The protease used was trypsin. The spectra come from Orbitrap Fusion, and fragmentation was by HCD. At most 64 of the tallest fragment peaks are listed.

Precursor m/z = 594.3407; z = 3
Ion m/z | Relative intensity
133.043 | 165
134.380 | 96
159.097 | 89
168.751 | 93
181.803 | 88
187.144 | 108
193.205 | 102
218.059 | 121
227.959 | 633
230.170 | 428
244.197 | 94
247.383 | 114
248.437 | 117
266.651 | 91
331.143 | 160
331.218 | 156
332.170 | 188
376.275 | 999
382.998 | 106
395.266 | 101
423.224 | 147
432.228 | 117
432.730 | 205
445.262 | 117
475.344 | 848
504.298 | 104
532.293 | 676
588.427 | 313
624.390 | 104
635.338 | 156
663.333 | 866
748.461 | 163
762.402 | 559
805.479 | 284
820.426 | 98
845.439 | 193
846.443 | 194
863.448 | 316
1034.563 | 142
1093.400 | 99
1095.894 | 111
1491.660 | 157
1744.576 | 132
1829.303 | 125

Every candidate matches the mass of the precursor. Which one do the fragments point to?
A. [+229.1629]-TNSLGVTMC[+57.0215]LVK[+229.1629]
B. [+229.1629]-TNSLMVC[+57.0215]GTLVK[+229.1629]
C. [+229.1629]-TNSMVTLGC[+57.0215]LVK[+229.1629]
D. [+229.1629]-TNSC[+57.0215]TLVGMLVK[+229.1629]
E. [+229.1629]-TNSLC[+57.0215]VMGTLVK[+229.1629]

C, that is, [+229.1629]-TNSMVTLGC[+57.0215]LVK[+229.1629]. Totals of matched b and y ions: 7 for A, 6 for B, 11 for C, 6 for D and 6 for E.

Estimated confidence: firm
Assigned peaks: [(133.043, "imm(C(cam))"), (218.059, "int GC[+57.0215]"), (230.170, "whole tag"), (331.143, "int LGC[+57.0215]"), (331.218, "b1"), (376.275, "y1"), (445.262, "b2"), (475.344, "y2"), (504.298, "a3"), (532.293, "b3"), (588.427, "y3"), (635.338, "a4"), (663.333, "b4"), (748.461, "y4"), (762.402, "b5"), (805.479, "y5"), (845.439, "b6-H2O"), (846.443, "b6-H2O+i"), (863.448, "b6")]